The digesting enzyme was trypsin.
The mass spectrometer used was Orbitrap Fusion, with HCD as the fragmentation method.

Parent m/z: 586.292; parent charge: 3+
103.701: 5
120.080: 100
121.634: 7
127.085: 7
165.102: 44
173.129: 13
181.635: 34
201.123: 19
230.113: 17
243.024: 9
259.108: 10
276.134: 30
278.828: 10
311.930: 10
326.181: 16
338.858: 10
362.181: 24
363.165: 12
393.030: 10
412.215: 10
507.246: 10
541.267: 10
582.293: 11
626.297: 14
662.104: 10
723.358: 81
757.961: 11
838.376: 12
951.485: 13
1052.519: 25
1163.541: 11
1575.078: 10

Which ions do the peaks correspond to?
y3 +HGL	326.181
y5 +HY	626.297
y6 +P	723.358
y6^2	362.181
y7 +D	838.376
y8 +L	951.485
y9 +T	1052.519
b2 +FQ	276.134
b3 +S	363.165
y10-NH3	1163.541
b2-NH3	259.108
internal SL-CO	173.129
internal SL	201.123
internal TQ	230.113
F immonium	120.080

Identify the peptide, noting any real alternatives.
{"FQSLTQTLDPHYHGL": "99%"}

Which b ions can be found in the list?
b2 and b3.

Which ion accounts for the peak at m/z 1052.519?
The peak at m/z 1052.519 belongs to y9, i.e. the last 9 residues (TLDPHYHGL), charge 1+.

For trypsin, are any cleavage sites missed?
No site was missed.

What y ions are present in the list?
y3, y5, y6, y7, y8 and y9.